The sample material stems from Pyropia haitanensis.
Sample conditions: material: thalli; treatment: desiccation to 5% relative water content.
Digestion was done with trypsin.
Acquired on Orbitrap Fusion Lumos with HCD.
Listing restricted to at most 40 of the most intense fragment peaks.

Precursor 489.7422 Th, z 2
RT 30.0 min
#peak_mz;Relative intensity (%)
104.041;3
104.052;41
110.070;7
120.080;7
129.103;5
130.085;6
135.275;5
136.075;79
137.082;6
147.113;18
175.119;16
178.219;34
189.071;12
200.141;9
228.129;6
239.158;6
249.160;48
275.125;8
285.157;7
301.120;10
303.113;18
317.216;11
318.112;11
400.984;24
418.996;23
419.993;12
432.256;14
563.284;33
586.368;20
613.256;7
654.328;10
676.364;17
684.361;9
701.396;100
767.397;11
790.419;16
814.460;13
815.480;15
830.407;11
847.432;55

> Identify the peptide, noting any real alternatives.
MGNIMDAVK
Certainty: 99%

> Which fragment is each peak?
| m/z | ion |
|---|---|
| 847.432 | y8 |
| 104.052 | immonium M |
| 563.284 | y5 |
| 303.113 | b3 |
| 147.113 | y1 |
| 676.364 | y6 |
| 790.419 | y7 |
| 189.071 | b2 |
| 318.112 | int. MDA |
| 830.407 | y8-NH3 |
| 317.216 | y3 |
| 285.157 | int. GNI |
| 130.085 | y1-NH3 |
| 129.103 | y1-H2O |

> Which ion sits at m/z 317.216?
The ion at m/z 317.216 is y3, corresponding to the last 3 residues (AVK), charge 1+.

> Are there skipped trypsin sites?
Zero missed sites.